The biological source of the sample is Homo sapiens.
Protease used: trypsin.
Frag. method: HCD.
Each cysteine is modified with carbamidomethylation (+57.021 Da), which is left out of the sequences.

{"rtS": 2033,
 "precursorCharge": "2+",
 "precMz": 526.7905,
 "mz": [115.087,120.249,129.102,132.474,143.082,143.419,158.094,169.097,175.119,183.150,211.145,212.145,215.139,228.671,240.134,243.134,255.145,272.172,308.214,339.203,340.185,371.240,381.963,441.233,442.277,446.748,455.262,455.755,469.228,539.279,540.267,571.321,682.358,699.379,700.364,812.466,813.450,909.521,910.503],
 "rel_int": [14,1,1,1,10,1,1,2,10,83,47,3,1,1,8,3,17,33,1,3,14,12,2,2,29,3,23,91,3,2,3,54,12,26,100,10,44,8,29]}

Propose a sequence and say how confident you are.
#1 AAPLQ[Deamidated]EAVPR | confident, 99%

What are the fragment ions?
ion	m/z
y6	700.364
y8^2+	455.755
int(PL-CO)	183.150
y5	571.321
int(PL)	211.145
y7	813.450
y2	272.172
y4	442.277
y8	910.503
y2-NH3	255.145
int(PLQ[Deamidated])	340.185
a2	115.087
y3	371.240
y6-H2O	682.358
y1	175.119
b2	143.082
b3	240.134
int(PLQ[Deamidated]E)	469.228
int(PLQ[Deamidated]EA)	540.267
int(LQ[Deamidated])	243.134
y8-H2O^2+	446.748
int(AP)	169.097
int(LQ[Deamidated]-CO)	215.139
y1-NH3	158.094

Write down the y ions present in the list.
y1, y2, y3, y4, y5, y6, y7 and y8.

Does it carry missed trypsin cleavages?
There are none.

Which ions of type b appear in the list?
b2 and b3.

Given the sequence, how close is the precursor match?
m/z calculated: 526.7904. Resulting error: +0.2 ppm.